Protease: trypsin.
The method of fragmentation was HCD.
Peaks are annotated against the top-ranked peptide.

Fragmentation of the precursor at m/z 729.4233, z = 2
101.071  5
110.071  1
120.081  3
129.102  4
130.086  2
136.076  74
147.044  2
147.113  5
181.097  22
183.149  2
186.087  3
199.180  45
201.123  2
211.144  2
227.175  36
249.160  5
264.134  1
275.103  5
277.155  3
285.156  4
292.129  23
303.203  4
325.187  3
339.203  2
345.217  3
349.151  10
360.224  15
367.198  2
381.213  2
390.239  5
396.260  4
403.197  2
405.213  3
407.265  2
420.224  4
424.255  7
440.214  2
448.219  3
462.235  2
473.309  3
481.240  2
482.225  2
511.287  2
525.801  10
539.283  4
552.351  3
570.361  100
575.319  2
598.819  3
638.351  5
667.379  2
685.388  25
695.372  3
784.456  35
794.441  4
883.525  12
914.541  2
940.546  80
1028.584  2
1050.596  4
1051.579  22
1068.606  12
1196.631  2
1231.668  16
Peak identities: 101.071 is imm. Q | 129.102 is y1-H2O | 130.086 is y1-NH3 | 136.076 is imm. Y | 147.113 is y1 | 183.149 is int(PL-CO) | 186.087 is int(QG) | 199.180 is a2 | 211.144 is int(PL) | 227.175 is b2 | 249.160 is int(LY-CO) | 264.134 is int(YQ-CO) | 277.155 is int(LY) | 285.156 is int(QGV) | 292.129 is int(YQ) | 303.203 is y3 | 325.187 is int(PLGG) | 349.151 is int(YQG) | 360.224 is y4 | 390.239 is b3 | 405.213 is int(LYQ) | 424.255 is int(PLGGV) | 448.219 is int(YQGV) | 462.235 is int(LYQG) | 473.309 is y5 | 525.801 is y11-H2O++ | 570.361 is y6 | 575.319 is b5 | 667.379 is y7-H2O | 685.388 is y7 | 784.456 is y8 | 883.525 is y9 | 940.546 is y10 | 1050.596 is y11-H2O | 1051.579 is y11-NH3 | 1068.606 is y11 | 1231.668 is y12
Peptide: LLYQGVVDPLGGVK 99%
Mods: none
Molecular formula: C68H112N16O19
Theoretical neutral mass: 1456.8290 Da
Precursor mass error: +2.1 ppm
Matched intensity: 87%
Backbone bonds with an ion: 11 of 13
Observed mass: 1456.832 Da
Order taken from the database: G12-V13